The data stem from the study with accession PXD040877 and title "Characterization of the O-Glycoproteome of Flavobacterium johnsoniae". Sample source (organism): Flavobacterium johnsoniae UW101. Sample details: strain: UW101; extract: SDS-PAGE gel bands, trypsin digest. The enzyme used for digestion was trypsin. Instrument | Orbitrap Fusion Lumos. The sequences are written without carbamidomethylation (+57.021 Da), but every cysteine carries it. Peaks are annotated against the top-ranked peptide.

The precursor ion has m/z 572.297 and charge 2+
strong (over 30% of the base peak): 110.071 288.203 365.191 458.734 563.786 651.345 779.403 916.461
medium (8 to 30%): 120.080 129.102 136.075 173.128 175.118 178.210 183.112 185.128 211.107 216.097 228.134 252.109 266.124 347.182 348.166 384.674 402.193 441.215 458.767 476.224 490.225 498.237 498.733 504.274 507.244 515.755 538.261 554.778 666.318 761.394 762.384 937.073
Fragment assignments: imm H 110.071; imm F 120.080; b2-NH3 211.107; b2 228.134; internal-NH 252.109; internal-HQ 266.124; y2 288.203; b3-H2O 347.182; b3-NH3 348.166; b3 365.191; y7(2+) 458.734; b4-NH3 476.224; b8-NH3(2+) 498.237; y4 504.274; y8-NH3(2+) 507.244; y8(2+) 515.755; parent-NH3(2+) 563.786; y5 651.345; y6-H2O 761.394; y6-NH3 762.384; y6 779.403; y7 916.461
Peptide matches:
#1 LNHQFTDRL, 99%
PTMs: none
Elemental formula: C50H78N16O15
Calculated monoisotopic mass: 1142.5833 Da
Intensity explained: 73%
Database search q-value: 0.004
Precursor neutral mass: 1142.579 Da